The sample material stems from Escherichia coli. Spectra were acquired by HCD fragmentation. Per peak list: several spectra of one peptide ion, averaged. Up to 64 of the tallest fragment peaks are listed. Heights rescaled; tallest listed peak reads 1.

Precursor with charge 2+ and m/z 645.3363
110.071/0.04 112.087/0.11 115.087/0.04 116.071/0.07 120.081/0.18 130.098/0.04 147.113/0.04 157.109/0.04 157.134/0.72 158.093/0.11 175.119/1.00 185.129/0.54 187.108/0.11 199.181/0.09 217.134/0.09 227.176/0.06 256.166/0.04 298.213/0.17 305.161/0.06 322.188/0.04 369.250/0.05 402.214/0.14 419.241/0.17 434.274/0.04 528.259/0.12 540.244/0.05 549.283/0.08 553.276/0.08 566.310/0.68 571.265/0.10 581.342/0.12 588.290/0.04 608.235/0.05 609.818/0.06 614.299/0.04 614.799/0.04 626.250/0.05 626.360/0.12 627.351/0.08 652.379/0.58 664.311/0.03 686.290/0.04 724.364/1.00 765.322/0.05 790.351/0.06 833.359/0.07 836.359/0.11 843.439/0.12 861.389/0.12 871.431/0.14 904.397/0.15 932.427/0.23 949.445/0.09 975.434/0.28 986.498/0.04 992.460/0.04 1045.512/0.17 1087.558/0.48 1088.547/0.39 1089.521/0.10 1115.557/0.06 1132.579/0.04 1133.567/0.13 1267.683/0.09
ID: ALLAAFDFPFR and a sodium ion in place of a proton (+21.982 Da), position not fixed by the fragments
ID confidence: 0.99
Interpreted peaks: Imm-R-NH3 = 112.087, Imm-F = 120.081, y1-H2O = 157.109, a2 = 157.134, y1-NH3 = 158.093, y1 = 175.119, b2 = 185.129, LL-CO internal = 199.181, LL internal = 227.176, LAA internal = 256.166, b3 = 298.213, y2-NH3 = 305.161, y2 = 322.188, b4 = 369.250, y3-NH3 = 402.214, y3 = 419.241, y4-NH3 = 549.283, y9^2 = 553.276, y4 = 566.310, y10^2 = 609.818, y5-NH3 = 686.290, b7 = 724.364, y6-NH3 = 833.359, a8 = 843.439, b8 = 871.431, y7-NH3 = 904.397, y8-NH3 = 975.434, y8 = 992.460, a10 = 1087.558, a10 iso1 = 1088.547, b10 = 1115.557